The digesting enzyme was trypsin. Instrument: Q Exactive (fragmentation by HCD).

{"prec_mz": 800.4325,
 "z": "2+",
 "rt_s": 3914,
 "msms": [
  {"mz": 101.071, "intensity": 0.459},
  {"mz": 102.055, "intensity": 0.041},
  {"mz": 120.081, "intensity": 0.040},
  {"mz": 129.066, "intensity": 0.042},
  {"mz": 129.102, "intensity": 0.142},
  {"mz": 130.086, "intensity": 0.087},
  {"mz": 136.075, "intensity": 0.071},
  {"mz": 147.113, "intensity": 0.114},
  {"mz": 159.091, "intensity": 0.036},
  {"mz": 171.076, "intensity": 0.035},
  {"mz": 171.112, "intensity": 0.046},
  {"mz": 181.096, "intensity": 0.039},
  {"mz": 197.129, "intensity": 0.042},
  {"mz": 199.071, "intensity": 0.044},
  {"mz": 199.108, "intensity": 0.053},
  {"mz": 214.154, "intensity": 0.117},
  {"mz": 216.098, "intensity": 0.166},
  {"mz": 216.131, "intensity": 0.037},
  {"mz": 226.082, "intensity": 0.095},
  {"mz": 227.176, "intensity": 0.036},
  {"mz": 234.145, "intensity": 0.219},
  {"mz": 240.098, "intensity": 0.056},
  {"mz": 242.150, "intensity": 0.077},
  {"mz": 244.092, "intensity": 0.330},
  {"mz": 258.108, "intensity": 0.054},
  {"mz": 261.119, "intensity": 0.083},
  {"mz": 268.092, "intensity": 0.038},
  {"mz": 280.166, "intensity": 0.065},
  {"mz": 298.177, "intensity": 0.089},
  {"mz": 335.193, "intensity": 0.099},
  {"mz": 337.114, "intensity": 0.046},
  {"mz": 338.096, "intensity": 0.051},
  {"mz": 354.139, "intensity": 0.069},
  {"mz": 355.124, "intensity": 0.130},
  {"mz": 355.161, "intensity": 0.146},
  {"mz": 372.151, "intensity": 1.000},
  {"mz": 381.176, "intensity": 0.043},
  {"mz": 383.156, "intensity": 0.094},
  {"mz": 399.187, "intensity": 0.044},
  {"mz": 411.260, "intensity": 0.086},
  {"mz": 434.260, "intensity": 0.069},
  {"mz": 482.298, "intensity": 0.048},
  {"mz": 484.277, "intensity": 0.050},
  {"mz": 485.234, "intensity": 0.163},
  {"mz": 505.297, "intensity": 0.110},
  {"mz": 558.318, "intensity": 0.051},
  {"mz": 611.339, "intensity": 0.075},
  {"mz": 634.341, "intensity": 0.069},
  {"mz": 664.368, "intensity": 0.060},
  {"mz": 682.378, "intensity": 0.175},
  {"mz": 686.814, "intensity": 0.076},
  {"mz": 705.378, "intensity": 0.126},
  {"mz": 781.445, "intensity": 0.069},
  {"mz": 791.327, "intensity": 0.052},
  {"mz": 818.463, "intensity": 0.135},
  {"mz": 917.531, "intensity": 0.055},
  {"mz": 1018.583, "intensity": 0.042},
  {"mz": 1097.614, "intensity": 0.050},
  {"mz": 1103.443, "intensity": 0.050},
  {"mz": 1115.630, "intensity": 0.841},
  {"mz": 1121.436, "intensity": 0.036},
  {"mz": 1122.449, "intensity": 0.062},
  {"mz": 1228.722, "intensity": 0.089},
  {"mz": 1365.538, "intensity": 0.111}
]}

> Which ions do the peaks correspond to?
m/z 372.151: b3
m/z 1115.630: y11
m/z 101.071: Imm-Q
m/z 244.092: b2
m/z 216.098: a2
m/z 485.234: b4
m/z 129.102: y1-H2O
m/z 818.463: y8
m/z 355.124: b3-NH3
m/z 705.378: y7
m/z 214.154: int QL-CO
m/z 147.113: y1
m/z 505.297: y5
m/z 335.193: y3
m/z 226.082: b2-H2O
m/z 1228.722: y12
m/z 298.177: int PTV
m/z 130.086: y1-NH3
m/z 411.260: int LPTV
m/z 242.150: int QL
m/z 611.339: int PTVLAE
m/z 634.341: y6
m/z 434.260: y4
m/z 354.139: b3-H2O
m/z 280.166: int PTV-H2O
m/z 240.098: int EQ-H2O
m/z 917.531: y9
m/z 258.108: int EQ
m/z 199.108: int PT
m/z 558.318: y11++
m/z 1097.614: y11-H2O
m/z 482.298: int PTVLA
m/z 171.112: int AV
m/z 1018.583: y10
m/z 102.055: Imm-E
m/z 181.096: int PT-H2O

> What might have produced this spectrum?
NEQLPTVLAEAVSTK
Confidence: 98%
Could also be: none found

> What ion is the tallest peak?
At m/z 372.151 the ion is b3, which denotes the first 3 residues (NEQ), charge 1+.

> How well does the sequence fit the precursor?
The mass error is -0.7 ppm, as the calculated m/z is 800.4331.